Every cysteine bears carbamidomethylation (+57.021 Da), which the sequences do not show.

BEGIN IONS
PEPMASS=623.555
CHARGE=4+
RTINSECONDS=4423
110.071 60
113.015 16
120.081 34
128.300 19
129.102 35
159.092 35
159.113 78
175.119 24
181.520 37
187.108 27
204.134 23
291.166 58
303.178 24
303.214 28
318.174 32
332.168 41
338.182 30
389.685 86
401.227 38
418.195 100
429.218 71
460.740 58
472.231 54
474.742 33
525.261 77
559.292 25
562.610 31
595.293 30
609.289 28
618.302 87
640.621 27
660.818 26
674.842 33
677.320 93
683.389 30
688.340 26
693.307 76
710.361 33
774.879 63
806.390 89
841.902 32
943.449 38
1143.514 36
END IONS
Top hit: RGNTPHDGITWIAEHLADTDSGK [99%]
Formula: C106H163N33O37
Calculated mass: 2490.1888 Da
Bonds covered: 14 of 22
Protein: Transmembrane protein (TGME49_258870, S8F787)
Residues: 197-219
Order not shown by the fragments: R1-T4, P5-H6, A17-D20, G22-K23
Assignments: 110.071 -> immonium H, 129.102 -> y1-18, 159.092 -> immonium W, 187.108 -> y2-17, 204.134 -> y2, 291.166 -> y3, 332.168 -> b6^2, 389.685 -> b7^2, 401.227 -> a4, 418.195 -> b8^2, 429.218 -> b4, 472.231 -> y9^2, 474.742 -> b9^2, 525.261 -> b10^2, 562.610 -> b15^3, 609.289 -> b11-18^2, 618.302 -> b11^2, 674.842 -> b12^2, 688.340 -> y19^3, 693.307 -> y7, 710.361 -> b13^2, 774.879 -> b14^2, 806.390 -> y8, 943.449 -> y9, 1143.514 -> y11

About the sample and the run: Sample organism: Toxoplasma gondii ME49. Sample details: strain: ME49; extract: in-gel tryptic digest. Digestion protease: trypsin. MS used: Orbitrap Eclipse.